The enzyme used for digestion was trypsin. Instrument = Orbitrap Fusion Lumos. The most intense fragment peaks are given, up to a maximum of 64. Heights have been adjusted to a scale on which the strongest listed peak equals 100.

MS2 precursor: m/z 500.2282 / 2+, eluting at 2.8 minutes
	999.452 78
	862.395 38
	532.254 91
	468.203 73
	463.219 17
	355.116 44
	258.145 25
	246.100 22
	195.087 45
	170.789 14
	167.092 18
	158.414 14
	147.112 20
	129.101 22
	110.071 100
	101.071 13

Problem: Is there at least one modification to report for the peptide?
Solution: Yes, modified as follows: carbamidomethylation on C3 and carbamidomethylation on C6.

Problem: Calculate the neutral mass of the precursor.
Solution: The calculation (m/z − 1.00728) × 2 returns 998.442 Da.

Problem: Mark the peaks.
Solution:
101.071  imm(Q)
110.071  imm(H)
129.101  y1-H2O
147.112  y1
167.092  a2
195.087  b2
258.145  y2-NH3
355.116  b3
468.203  b4
532.254  y4
862.395  y7
999.452  precursor

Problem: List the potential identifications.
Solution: HGC[Carbamidomethyl]IPC[Carbamidomethyl]QK (0.98)

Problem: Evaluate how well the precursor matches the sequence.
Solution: The theoretical m/z is 500.2286, which gives an error of -0.8 ppm.

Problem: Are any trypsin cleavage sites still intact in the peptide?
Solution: No, none.